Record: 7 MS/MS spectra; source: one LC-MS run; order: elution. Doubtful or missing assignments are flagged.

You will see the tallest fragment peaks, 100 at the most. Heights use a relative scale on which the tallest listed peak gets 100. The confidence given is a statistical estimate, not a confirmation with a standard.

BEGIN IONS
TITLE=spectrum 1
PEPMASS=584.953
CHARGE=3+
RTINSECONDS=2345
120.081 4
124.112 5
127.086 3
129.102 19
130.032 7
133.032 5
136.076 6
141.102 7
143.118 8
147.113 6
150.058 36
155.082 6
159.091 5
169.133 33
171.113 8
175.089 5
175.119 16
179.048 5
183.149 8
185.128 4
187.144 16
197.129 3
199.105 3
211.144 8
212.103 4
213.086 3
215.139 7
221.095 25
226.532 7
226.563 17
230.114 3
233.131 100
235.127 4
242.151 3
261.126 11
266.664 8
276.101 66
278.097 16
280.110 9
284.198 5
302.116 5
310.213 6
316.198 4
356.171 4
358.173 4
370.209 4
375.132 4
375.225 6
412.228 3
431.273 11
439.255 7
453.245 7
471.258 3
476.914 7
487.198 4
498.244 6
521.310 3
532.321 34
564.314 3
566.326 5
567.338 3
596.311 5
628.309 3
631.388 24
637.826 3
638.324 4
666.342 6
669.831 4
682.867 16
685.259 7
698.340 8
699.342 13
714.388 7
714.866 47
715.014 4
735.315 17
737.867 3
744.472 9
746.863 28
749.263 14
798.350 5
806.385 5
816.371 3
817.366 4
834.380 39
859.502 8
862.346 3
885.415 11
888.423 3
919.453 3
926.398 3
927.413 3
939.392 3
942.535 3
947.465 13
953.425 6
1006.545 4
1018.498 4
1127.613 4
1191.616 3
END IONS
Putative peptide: M[Oxidation]IPGMGGAM[Dioxidation]DLVTGAKR (55%); alternatively M[Oxidation]IPGM[Dioxidation]GGAMDLVTGAKR (30%)
These differ only in where the modification sits.
Protein: 3-oxoacid CoA-transferase, B subunit (Ferpe_0537, H9UAY2)
Position in protein: 123-139
Neutral mass: 1751.837 Da
Assignments (top candidate):
mz,ion
175.119,y1
431.273,y4
532.321,y5
266.664,y5^2
631.388,y6
316.198,y6^2
744.472,y7
859.502,y8
669.831,y13^2
698.340,y14^2
746.863,y15^2
498.244,y15^3
261.126,b2
737.867,y15-H2O^2
197.129,b2-CH4SO
233.131,a2
212.103,internal-TGA-H2O
230.114,internal-TGA

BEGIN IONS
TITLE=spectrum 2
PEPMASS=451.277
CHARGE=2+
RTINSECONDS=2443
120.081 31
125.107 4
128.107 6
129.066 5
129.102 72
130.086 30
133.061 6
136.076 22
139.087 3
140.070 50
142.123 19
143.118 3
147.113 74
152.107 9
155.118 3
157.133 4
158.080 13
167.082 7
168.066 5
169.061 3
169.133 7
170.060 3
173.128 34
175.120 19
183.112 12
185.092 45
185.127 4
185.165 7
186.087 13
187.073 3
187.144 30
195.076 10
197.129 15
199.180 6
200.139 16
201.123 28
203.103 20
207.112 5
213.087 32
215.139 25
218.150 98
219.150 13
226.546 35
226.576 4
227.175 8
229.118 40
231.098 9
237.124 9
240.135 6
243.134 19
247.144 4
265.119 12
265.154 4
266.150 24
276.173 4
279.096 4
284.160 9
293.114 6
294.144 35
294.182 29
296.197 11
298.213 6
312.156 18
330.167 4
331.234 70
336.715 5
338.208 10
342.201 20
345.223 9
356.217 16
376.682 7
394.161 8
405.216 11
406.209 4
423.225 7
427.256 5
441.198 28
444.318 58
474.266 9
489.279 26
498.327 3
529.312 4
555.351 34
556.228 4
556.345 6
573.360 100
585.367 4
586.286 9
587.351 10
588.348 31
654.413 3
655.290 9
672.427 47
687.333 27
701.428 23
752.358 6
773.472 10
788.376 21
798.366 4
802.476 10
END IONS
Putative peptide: VTLVSGGIR (85%)
Share of listed intensity explained: 11%
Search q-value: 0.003
Protein: D-aminopeptidase (Ferpe_2064, H9UF17)
Position in protein: 77-85
Neutral mass: 900.539 Da
Peptide ends: one end was not made by the enzyme
Order not fixed by the main ion series: S5-G6, G7-I8
Assignments:
mz,ion
175.120,y1
345.223,y3
489.279,y5
588.348,y6
701.428,y7
802.476,y8
201.123,b2
183.112,b2-H2O
296.197,b3-H2O
173.128,a2

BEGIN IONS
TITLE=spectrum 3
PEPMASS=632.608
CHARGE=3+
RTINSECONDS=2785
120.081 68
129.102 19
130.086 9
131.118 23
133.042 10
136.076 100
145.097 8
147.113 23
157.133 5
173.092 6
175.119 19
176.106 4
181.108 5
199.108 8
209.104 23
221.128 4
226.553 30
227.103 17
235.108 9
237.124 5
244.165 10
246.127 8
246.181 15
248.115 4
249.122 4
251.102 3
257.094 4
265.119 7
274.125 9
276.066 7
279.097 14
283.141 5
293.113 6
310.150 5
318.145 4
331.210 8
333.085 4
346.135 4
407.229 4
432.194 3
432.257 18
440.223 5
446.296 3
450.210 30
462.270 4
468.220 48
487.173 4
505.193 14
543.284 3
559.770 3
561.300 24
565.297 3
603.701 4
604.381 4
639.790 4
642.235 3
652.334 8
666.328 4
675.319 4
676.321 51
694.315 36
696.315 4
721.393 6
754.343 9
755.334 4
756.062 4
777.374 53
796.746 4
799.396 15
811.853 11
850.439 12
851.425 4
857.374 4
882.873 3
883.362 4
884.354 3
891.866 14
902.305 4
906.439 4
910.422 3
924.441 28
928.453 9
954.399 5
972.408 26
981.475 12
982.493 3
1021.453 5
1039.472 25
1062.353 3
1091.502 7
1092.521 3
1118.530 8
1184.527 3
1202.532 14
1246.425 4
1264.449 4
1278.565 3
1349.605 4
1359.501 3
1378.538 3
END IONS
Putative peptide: IC[Carbamidomethyl]DGTAC[Carbamidomethyl]HMEGSMSLVK (90%)
Share of listed intensity explained: 17%
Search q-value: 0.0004
Protein: NADH-quinone oxidoreductase, E subunit (Ferpe_0860, H9UBT1)
Position in protein: 78-94
Neutral mass: 1894.802 Da
Peptide ends: one end was not made by the enzyme
Order not fixed by the main ion series: G4-T5, G11-M13, S14-L15
Assignments:
mz,ion
147.113,y1
246.181,y2
446.296,y4
721.393,y7
850.439,y8
981.475,y9
1118.530,y10
559.770,y10^2
1278.565,y11
639.790,y11^2
1349.605,y12
754.343,y14^2
811.853,y15^2
891.866,y16^2
274.125,b2
129.102,y1-H2O
130.086,y1-NH3
882.873,y16-H2O^2
883.362,y16-NH3^2
246.127,a2
133.042,imm(C(cam))

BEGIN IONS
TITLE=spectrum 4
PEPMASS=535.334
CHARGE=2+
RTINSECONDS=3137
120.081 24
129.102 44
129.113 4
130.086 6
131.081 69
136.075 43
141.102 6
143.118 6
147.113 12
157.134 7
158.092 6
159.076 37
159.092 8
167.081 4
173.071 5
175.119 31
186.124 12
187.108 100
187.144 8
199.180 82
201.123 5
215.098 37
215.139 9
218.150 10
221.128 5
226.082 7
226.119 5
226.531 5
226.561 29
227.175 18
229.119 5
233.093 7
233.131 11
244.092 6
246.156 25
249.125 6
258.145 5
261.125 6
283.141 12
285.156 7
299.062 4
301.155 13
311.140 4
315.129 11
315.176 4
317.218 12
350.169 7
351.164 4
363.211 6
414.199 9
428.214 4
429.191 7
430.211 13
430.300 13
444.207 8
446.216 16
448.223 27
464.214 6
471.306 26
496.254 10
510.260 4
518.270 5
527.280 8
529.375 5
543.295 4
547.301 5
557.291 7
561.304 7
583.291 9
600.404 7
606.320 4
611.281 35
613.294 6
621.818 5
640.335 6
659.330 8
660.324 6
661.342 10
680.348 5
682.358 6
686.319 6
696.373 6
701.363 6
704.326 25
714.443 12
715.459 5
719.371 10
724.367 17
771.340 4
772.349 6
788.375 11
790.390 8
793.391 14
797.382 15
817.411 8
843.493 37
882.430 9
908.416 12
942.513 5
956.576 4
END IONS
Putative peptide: LIENAVLVAK (99%)
Share of listed intensity explained: 20%
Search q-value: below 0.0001
Protein: Phosphotransacetylase (Ferpe_0345, H9UAE3)
Position in protein: 152-161
Neutral mass: 1068.653 Da
Peptide ends: one end was not made by the enzyme
Order not fixed by the main ion series: none
Assignments:
mz,ion
147.113,y1
218.150,y2
317.218,y3
430.300,y4
529.375,y5
600.404,y6
714.443,y7
843.493,y8
956.576,y9
227.175,b2
129.102,y1-H2O
130.086,y1-NH3
201.123,y2-NH3
199.180,a2

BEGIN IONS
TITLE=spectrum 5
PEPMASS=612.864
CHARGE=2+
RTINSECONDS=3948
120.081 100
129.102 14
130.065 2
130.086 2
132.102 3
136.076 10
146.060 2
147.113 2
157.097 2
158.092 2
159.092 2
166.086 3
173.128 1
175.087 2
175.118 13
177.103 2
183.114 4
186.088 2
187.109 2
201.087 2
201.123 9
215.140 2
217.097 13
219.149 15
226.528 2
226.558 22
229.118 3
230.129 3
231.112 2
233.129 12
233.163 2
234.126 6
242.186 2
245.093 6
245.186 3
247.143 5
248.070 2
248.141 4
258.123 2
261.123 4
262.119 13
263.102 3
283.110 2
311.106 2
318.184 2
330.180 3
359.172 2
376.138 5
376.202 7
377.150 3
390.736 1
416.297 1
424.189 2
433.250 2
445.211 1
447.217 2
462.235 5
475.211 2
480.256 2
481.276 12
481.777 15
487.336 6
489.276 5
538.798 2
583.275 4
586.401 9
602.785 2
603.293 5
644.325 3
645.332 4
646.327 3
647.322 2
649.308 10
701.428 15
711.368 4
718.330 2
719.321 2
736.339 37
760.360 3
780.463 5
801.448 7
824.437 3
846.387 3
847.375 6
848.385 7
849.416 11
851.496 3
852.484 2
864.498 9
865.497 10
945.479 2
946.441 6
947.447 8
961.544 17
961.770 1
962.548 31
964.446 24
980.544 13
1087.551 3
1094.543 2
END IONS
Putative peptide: GVIKPGVEAEII (35%)
Neutral mass: 1223.713 Da
Assignments:
mz,ion
132.102,y1
245.186,y2
157.097,b2
780.463,b8
390.736,b8^2
851.496,b9
980.544,b10
538.798,b11-NH3^2
129.102,a2
242.186,a3

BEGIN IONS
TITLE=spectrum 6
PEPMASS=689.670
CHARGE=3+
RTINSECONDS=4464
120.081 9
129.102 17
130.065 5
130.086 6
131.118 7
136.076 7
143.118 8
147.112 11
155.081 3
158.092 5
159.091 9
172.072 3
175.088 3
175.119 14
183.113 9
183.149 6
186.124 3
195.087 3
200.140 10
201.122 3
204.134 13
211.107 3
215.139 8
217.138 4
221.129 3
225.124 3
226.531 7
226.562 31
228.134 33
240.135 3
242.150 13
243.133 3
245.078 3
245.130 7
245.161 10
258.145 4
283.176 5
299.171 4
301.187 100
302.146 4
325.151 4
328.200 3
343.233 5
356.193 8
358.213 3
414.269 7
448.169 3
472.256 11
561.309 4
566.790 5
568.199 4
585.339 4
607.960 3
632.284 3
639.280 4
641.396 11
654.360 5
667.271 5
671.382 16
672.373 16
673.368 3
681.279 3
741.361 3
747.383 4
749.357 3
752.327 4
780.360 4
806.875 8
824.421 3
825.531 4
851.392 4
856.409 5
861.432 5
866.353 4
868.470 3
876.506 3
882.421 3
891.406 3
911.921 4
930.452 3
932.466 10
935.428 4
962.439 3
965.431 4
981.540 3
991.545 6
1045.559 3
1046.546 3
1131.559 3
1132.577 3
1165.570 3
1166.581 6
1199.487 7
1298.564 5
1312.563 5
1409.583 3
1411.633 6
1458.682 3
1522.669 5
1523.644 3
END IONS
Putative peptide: GGLQVDEEGHLANWM[Oxidation]IPGK (95%)
Share of listed intensity explained: 41%
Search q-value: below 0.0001
Protein: 3-oxoacid CoA-transferase, B subunit (Ferpe_0537, H9UAY2)
Position in protein: 104-122
Neutral mass: 2065.988 Da
Peptide ends: one end was not made by the enzyme
Order not fixed by the main ion series: G1-L3, E7-H10
Assignments:
mz,ion
147.112,y1
204.134,y2
301.187,y3
414.269,y4
561.309,y5
747.383,y6
861.432,y7
932.466,y8
1045.559,y9
749.357,y13^2
806.875,y14^2
856.409,y15^2
228.134,b3
356.193,b4
129.102,y1-H2O
130.086,y1-NH3
186.124,y2-H2O
283.176,y3-H2O
868.470,y8-CH4SO
1165.570,y10-NH3
911.921,y16-NH3^2
200.140,a3
328.200,a4
299.171,internal-GLQ
159.091,imm(W)

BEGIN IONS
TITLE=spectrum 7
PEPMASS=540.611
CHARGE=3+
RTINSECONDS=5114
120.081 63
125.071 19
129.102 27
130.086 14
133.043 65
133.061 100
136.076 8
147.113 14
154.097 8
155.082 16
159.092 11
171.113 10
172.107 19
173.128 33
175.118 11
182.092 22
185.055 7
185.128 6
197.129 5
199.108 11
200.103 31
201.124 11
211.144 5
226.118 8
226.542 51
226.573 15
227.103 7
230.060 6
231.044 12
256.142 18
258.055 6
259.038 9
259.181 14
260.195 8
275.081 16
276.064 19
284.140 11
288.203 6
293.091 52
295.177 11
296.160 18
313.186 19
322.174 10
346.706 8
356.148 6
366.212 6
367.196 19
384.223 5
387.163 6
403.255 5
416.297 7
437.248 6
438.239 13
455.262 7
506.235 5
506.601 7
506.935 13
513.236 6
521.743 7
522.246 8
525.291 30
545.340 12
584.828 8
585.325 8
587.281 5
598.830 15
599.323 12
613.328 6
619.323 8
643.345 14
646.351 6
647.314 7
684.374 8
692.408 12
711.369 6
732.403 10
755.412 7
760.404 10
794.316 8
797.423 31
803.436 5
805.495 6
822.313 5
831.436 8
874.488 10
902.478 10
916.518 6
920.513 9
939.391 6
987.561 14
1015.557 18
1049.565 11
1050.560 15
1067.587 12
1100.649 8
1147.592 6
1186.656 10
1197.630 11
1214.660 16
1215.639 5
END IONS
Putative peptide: QAIAALIDRDFIC[Carbamidomethyl]N (50%); alternatively QALAALIDRDFIC[Carbamidomethyl]N (50%)
These differ only by I and L, which have the same mass.
Neutral mass: 1618.811 Da
Assignments (top candidate):
mz,ion
133.061,y1
293.091,y2
939.391,y7
200.103,b2
313.186,b3
384.223,b4
455.262,b5
1067.587,b10
1214.660,b11
275.081,y2-H2O
276.064,y2-NH3
182.092,b2-H2O
295.177,b3-H2O
296.160,b3-NH3
366.212,b4-H2O
367.196,b4-NH3
437.248,b5-H2O
438.239,b5-NH3
1049.565,b10-H2O
1050.560,b10-NH3
525.291,b10-H2O^2
1197.630,b11-NH3
598.830,b11-H2O^2
599.323,b11-NH3^2
172.107,a2
1186.656,a11
387.163,internal-DRD
120.081,imm(F)
133.043,imm(C(cam))

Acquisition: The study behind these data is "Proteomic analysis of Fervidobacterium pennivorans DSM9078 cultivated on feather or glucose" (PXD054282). The material is from Fervidobacterium pennivorans DSM 9078. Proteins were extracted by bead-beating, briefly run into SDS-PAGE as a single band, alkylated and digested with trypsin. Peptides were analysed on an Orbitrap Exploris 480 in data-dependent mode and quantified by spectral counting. Sample conditions: strain: DSM 9078; genome: CP003260. The sample was digested using trypsin. Spectrometer: Orbitrap Exploris 480.